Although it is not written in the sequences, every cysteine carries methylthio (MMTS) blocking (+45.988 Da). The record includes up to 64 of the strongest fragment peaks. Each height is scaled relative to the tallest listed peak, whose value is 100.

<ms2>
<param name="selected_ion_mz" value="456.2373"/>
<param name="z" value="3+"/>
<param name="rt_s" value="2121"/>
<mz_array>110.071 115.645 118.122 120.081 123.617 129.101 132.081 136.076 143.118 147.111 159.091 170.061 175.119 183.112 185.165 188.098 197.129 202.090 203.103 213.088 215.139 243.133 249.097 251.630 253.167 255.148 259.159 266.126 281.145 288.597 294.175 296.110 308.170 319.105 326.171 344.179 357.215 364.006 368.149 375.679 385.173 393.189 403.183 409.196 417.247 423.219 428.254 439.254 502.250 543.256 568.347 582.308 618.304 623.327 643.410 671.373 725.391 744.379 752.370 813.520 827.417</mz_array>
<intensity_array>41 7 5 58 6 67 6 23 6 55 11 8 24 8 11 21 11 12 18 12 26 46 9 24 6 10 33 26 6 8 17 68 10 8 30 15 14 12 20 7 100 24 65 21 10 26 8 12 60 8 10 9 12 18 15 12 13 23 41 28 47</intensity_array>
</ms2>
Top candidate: HQHVIETLICK, probability 0.99
PTMs: only the fixed ones | Elemental formula: C59H99N17O16S2 | Calculated monoisotopic mass: 1365.6897 Da | Mass error: +0.3 ppm | Explained intensity: 57% | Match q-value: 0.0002
Peak annotations:
* 110.071 = imm. H
* 129.101 = y1-H2O
* 147.111 = y1
* 197.129 = int. TL-H2O
* 215.139 = int. TL
* 243.133 = int. IE
* 249.097 = b2-NH3
* 251.630 = b4 2+
* 266.126 = b2
* 296.110 = y2
* 308.170 = b5 2+
* 385.173 = b3-H2O
* 403.183 = b3
* 409.196 = y3
* 423.219 = b7 2+
* 502.250 = b4
* 623.327 = y5
* 744.379 = b6
* 752.370 = y6
* 827.417 = b7-H2O

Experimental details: The sample was taken from Acipenser baerii. Digestion was done with trypsin. Spectra were acquired on Orbitrap Exploris 480.